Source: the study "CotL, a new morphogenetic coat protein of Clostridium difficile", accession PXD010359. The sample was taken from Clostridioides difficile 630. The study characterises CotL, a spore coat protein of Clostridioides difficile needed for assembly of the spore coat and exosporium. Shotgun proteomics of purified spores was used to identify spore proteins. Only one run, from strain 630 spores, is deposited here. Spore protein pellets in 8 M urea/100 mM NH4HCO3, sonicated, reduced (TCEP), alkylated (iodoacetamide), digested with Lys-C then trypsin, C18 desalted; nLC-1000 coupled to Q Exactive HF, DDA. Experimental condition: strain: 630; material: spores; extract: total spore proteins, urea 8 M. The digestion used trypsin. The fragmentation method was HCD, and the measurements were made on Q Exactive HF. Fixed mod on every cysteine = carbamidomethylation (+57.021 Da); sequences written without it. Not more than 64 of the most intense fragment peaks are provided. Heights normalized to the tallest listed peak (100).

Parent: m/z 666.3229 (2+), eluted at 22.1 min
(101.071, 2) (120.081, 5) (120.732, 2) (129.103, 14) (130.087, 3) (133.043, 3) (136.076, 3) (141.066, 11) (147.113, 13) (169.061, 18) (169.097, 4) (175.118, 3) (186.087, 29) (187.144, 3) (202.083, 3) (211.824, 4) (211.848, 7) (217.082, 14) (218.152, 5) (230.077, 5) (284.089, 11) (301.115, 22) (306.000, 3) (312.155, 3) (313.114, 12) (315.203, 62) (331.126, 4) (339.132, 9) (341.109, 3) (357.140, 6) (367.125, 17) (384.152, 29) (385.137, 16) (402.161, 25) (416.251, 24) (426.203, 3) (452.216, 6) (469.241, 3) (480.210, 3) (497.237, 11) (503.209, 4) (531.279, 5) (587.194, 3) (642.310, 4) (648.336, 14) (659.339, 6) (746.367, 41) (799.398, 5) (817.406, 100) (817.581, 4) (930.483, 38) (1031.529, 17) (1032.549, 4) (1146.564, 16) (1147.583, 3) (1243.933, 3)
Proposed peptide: ANDTIASQDTPAK (confidence 99%)
Modified residues: none; Elemental formula: C54H90N16O23; Calculated mass: 1330.6365 Da; Precursor error: -3.9 ppm; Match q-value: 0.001; From protein: Precursor of the S-layer proteins (slpA, Q183M8); Species: Clostridioides difficile; Precursor neutral mass: 1330.631 Da; Cleavage: one end was not made by the enzyme; Residues the ladder does not order: A1-N2
What each peak is: y8 (817.406), y3 (315.203), y7 (746.367), y9 (930.483), b4-H2O (384.152), b2 (186.087), b4 (402.161), y4 (416.251), b3 (301.115), b2-NH3 (169.061), y10 (1031.529), b4-NH3 (385.137), y11 (1146.564), y1-H2O (129.103), internal-DT (217.082), y1 (147.113), internal-NDT-H2O (313.114), b3-NH3 (284.089), b5-H2O (497.237), y6 (659.339), y5 (531.279), y2 (218.152), internal-ND (230.077), y8-H2O (799.398), y6-NH3 (642.310), internal-NDT (331.126), internal-PA (169.097), y1-NH3 (130.087), internal-ND-CO (202.083), imm(Q) (101.071)